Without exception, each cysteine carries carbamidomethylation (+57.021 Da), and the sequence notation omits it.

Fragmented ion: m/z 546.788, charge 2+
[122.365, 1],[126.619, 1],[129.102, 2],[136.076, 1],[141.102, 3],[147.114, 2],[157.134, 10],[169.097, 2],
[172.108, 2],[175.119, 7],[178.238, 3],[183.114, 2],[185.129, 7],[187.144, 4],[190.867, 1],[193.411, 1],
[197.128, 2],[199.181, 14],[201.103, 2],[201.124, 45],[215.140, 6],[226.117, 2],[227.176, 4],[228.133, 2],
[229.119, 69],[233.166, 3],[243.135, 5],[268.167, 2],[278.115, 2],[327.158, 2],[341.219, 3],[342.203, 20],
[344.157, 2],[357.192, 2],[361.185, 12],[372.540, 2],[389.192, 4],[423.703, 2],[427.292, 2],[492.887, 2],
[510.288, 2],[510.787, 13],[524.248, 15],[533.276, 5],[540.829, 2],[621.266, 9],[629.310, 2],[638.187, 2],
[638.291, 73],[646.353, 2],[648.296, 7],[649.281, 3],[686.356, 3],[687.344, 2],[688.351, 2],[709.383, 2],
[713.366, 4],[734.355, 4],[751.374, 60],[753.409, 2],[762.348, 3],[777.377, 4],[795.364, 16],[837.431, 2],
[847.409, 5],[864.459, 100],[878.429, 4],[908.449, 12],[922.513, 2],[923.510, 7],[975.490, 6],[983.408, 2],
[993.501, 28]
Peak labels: y1 +R 175.119, y3 +GE 361.185, y4 +Y 524.248, y5 +N 638.291, y6 +I 751.374, y7 +L 864.459, y8 +E 993.501, b2 +VE 229.119, b3 +L 342.203, y3-NH3 344.157, y5-NH3 621.266, y6-NH3 734.355, y8-H2O 975.490, a2 201.124, internal LI-CO 199.181, internal EL-CO 215.140, internal LI 227.176, internal IN 228.133, internal EL 243.135, internal NY 278.115, internal LIN 341.219, Y immonium 136.076
Candidate peptides: {"VELINYGER": "almost certain"}
Intensity explained: 74% | Backbone bonds with an ion: 7 of 8 | Organism: Caenorhabditis elegans | Measured neutral mass: 1091.561 Da | Residues the ladder does not order: G7-E8

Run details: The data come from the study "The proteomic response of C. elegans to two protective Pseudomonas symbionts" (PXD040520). Material from Caenorhabditis elegans was analysed. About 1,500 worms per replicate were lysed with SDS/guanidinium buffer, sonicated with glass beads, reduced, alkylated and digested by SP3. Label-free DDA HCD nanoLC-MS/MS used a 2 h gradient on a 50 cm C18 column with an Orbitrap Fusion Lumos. Sample details: material: whole body; genotype: wild type; treatment: Escherichia coli OP50 (control); time: 12 h post L4 (young adult); medium: peptone-free medium plates. Cleaved with trypsin. The mass spectrometer used was Orbitrap Fusion Lumos, with HCD as the fragmentation method.